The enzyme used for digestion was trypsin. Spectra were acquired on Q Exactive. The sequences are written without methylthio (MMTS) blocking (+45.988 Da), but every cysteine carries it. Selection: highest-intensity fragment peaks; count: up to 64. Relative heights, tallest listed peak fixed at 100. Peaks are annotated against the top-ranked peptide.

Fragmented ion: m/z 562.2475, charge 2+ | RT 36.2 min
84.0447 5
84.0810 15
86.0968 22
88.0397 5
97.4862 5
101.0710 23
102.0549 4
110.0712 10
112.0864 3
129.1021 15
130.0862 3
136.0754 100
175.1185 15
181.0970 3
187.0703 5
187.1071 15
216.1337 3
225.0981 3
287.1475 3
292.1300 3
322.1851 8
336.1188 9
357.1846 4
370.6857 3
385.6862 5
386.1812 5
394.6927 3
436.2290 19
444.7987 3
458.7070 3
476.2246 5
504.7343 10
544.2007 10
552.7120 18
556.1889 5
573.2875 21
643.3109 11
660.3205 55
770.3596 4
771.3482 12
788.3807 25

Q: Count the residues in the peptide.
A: 9 residues.

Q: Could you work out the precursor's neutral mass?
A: Computed: 1122.480 Da. Method: (m/z − 1.00728) × 2.

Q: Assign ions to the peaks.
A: 175.12 y1, 322.19 y2, 436.23 y3, 573.29 y4, 287.15 y4 2+, 660.32 y5, 788.38 y6, 394.69 y6 2+, 476.22 y7 2+, 504.73 y8 2+, 336.12 b3, 771.35 y6-NH3, 385.69 y6-H2O 2+, 386.18 y6-NH3 2+, 88.04 a1, 225.10 internal SH, 292.13 internal YQ, 84.04 imm. Q-NH3, 101.07 imm. Q, 110.07 imm. H, 112.09 imm. R-NH3, 136.08 imm. Y

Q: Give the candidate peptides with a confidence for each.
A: DGYQSHNFR (99%)

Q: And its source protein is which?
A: High-affinity methionine permease (MUP1, P50276), residues 234 to 242.